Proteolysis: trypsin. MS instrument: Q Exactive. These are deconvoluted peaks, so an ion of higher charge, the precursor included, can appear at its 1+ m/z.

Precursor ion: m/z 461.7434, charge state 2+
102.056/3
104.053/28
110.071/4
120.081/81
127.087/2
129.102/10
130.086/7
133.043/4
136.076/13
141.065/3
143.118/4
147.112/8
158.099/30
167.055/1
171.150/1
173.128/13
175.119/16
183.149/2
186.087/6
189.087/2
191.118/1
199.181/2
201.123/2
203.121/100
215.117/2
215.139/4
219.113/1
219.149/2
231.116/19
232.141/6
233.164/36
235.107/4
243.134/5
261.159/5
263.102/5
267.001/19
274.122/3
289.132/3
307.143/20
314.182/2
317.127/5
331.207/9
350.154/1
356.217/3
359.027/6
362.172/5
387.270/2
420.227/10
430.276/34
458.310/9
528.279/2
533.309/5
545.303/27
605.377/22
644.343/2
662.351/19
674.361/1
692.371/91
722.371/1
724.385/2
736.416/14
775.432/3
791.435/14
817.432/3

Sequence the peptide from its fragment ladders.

The uncharged mass of the precursor at m/z 461.7434 (2+) is 921.472 Da.

Series: y; read from: C-terminus; start: water plus a proton (19.018):
y1 175.119: +156.101 = R
y2 232.141: +57.022 = G
y3 331.207: +99.066 = V
y4 430.276: +99.069 = V
y5 545.303: +115.027 = D
y6 692.371: +147.068 = F
y7 791.435: +99.064 = V
Subtract the last y ion from the whole peptide (MH+): 131.04 = M

For the matched peptide, MVFDVVGR, the calculated mass is 921.474 Da.

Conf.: 0.99
Interpreted peaks:
m/z 104.053: M immonium
m/z 120.081: F immonium
m/z 175.119: y1
m/z 203.121: a2
m/z 215.117: y2-NH3
m/z 231.116: b2
m/z 232.141: y2
m/z 235.107: int(FD-CO)
m/z 263.102: int(FD)
m/z 314.182: y3-NH3
m/z 331.207: y3
m/z 362.172: int(VFD)
m/z 430.276: y4
m/z 528.279: y5-NH3
m/z 545.303: y5
m/z 674.361: y6-H2O
m/z 692.371: y6
m/z 791.435: y7